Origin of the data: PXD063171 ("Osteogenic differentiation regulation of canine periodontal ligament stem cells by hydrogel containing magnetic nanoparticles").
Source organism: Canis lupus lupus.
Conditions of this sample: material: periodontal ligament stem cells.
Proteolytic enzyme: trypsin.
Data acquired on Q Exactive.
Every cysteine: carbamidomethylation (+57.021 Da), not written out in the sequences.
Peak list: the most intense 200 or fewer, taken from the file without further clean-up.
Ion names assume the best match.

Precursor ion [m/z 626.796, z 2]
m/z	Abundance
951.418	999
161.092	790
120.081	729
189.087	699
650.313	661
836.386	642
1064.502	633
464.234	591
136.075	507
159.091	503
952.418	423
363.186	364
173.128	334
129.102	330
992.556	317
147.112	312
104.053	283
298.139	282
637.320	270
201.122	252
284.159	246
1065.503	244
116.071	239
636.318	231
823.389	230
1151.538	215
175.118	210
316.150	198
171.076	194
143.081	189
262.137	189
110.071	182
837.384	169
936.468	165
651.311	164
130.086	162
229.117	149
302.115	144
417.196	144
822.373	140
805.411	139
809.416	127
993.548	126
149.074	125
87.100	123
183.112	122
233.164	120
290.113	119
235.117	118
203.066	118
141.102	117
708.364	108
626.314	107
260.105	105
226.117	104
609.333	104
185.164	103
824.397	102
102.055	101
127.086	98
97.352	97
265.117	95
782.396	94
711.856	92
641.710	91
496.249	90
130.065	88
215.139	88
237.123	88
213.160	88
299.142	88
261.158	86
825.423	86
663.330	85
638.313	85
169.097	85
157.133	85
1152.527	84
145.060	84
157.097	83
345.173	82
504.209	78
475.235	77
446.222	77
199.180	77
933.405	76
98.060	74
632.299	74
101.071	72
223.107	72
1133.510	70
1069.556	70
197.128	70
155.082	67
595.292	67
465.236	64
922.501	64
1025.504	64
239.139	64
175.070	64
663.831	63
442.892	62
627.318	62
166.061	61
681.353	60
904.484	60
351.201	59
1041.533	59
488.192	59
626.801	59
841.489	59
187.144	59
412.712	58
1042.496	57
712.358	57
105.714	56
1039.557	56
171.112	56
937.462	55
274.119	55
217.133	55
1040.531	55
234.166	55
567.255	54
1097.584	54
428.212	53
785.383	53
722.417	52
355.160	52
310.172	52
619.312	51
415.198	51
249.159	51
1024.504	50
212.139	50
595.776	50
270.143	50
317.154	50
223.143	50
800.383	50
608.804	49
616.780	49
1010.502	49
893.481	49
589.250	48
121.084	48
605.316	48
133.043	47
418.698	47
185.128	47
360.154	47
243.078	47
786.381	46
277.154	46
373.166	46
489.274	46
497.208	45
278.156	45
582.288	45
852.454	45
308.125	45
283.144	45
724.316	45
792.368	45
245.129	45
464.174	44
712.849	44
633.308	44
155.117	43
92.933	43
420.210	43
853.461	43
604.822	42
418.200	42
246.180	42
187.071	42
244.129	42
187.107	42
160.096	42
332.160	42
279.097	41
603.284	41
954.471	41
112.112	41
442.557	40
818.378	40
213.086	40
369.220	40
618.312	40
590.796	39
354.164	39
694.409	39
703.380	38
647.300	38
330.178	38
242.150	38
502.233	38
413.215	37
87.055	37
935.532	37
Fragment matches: 147.112 y1 +K, 262.137 y2 +D, 363.186 y3 +T, 464.234 y4 +T, 650.313 y5 +W, 836.386 y6 +W, 418.698 y6 2+, 951.418 y7 +D, 1064.502 y8 +L, 1151.538 y9 +S, 189.087 b2 +TS, 417.196 b4 +LD, 129.102 y1-H2O, 130.086 y1-NH3, 244.129 y2-H2O, 345.173 y3-H2O, 446.222 y4-H2O, 632.299 y5-H2O, 818.378 y6-H2O, 933.405 y7-H2O, 171.076 b2-H2O, 284.159 b3-H2O, 161.092 a2, 173.128 internal-SL-CO, 183.112 internal-SL-H2O, 201.122 internal-SL, 229.117 internal-LD, 274.119 internal-DW-CO, 298.139 internal-SLD-H2O, 302.115 internal-DW, 316.150 internal-SLD, 373.166 internal-WW, 415.198 internal-LDW, 488.192 internal-DWW, 504.209 internal-WTTD, 159.091 immonium W, 160.096 immonium W M+1, 299.142 internal-SLD-H2O M+1, 317.154 internal-SLD M+1, 418.200 b4 M+1, 465.236 y4 M+1, 633.308 y5-H2O M+1, 651.311 y5 M+1, 837.384 y6 M+1, 952.418 y7 M+1, 1065.503 y8 M+1
Putative IDs:
1) TSLDWWTTDK	0.99
PTMs: none
Formula: C57H81N13O19
Cleavages seen: 9 of 9
Protein match: Scavenger receptor class B member 2 (SCARB2, A0A8C0TQJ6)
Precursor neutral mass: 1251.577 Da
Stretches of unproven order: none